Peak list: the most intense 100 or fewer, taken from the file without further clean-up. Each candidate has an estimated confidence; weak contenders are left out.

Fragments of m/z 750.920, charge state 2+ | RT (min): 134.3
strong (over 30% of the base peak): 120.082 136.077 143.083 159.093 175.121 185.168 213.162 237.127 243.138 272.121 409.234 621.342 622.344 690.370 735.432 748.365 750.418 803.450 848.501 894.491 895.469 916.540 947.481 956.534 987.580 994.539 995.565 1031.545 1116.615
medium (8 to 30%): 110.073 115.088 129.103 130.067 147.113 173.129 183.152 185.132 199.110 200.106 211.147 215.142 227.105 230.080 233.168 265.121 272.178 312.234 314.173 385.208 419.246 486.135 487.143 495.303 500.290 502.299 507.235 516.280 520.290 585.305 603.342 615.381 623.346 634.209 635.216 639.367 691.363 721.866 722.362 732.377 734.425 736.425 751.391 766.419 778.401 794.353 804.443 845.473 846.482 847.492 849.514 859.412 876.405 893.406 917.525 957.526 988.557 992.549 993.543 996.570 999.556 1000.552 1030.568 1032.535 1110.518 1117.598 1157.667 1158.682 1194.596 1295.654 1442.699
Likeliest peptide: AAEIEALLGMDLVR
Probability correct: 0.99
Chemical formula: C65H113N17O21S
Calculated mass: 1499.8018 Da
Intensity explained: 17%
Backbone bonds with an ion: 9 of 13
Protein match: Secernin-1 (SCRN1, Q12765)
Taxon: Homo sapiens
Order not shown by the fragments: G9-M10, D11-V13
Peak identities: a2 115.088; b2 143.083; y1 175.121; b3 272.121; b4 385.208; y4 502.299; y6 690.370; y7 803.450; y8 916.540; y9 987.580; y10 1116.615

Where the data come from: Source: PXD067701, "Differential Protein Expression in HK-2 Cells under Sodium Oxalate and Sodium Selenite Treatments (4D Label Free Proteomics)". The sample was taken from Homo sapiens. Recorded for this sample: strain: HK-2; material: cells. Enzyme: trypsin. Instrument: Q Exactive (fragmentation by HCD).